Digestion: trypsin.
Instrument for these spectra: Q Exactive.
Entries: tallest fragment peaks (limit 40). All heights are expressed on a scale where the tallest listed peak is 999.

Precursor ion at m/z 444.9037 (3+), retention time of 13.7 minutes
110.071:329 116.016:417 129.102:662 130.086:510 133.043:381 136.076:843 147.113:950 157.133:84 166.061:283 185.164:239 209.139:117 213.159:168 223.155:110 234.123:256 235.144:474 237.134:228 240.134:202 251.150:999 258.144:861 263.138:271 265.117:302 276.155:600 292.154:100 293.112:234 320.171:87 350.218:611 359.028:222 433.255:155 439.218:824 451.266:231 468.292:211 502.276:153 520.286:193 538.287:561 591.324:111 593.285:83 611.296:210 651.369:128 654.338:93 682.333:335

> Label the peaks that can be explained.
| m/z | ion |
|---|---|
| 147.11 | y1 |
| 276.16 | y2 |
| 439.22 | y3 |
| 538.29 | y4 |
| 651.37 | y5 |
| 251.15 | b2 |
| 350.22 | b3 |
| 451.27 | b4 |
| 611.30 | b5 |
| 682.33 | b6 |
| 129.10 | y1-H2O |
| 130.09 | y1-NH3 |
| 258.14 | y2-H2O |
| 433.26 | b4-H2O |
| 593.29 | b5-H2O |
| 223.16 | a2 |
| 654.34 | a6 |
| 185.16 | int(LV-CO) |
| 209.14 | int(HV-CO) |
| 213.16 | int(LV) |
| 235.14 | int(VY-CO) |
| 237.13 | int(HV) |
| 263.14 | int(VY) |
| 265.12 | int(YE-CO) |
| 293.11 | int(YE) |
| 110.07 | immonium H |
| 133.04 | immonium C(cam) |
| 136.08 | immonium Y |

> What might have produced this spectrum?
IHVTC(cam)ALVYEK
Match probability: 0.99

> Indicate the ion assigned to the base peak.
You are looking at b2 at m/z 251.150, which corresponds to the first 2 residues (IH), charge 1+.